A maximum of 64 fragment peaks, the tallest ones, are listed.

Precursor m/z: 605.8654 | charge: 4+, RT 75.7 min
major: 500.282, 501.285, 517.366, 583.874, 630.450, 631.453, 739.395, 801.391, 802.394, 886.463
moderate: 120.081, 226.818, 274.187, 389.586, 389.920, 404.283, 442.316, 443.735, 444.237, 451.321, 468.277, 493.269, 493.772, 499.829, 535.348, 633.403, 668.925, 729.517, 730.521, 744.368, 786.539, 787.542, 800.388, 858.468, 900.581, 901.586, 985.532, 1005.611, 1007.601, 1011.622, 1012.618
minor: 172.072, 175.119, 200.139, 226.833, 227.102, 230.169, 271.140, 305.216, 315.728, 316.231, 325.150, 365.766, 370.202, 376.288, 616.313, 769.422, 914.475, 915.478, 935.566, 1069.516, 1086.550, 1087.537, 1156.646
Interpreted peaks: y5++ = 583.874; b5+ = 886.463; b4+ = 739.395; b6+ = 985.532; Imm-F = 120.081; y3++ = 499.829; y2++ = 442.316; y4++ = 535.348; a5+ = 858.468; y6++ = 633.403; y1+ = 451.321; y5+++ 13C = 389.920; y7++ = 668.925; b1+ = 468.277; y5+++ = 389.586; tag ion = 305.216
Interpretation: [+304.2071]-YVDGFVVAVPADK[+304.2071]K[+304.2071]
Posterior probability: 0.99
Modifications: a TMTpro tag on the N-terminus, a TMTpro tag on K13 and a TMTpro tag on K14; Theoretical neutral mass: 2419.4297 Da; Error: +1.2 ppm; Matched intensity: 32%; Cleavages seen: 11 of 13; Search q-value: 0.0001; Order not fixed by the main ion series: V2-G4
Another precursor seems to contribute: [+304.2071]-VILVGNLGQDPEVR (3+, m/z 605.02): y1+ = 175.119; y2+ = 274.187; y4+ = 500.282; b2+ = 517.366; b3+ = 630.450; b4+ = 729.517; b5+ = 786.539; y7+ = 800.388; b6+ = 900.581

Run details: The proteins were cleaved with trypsin. Spectrometer: Orbitrap Fusion Lumos.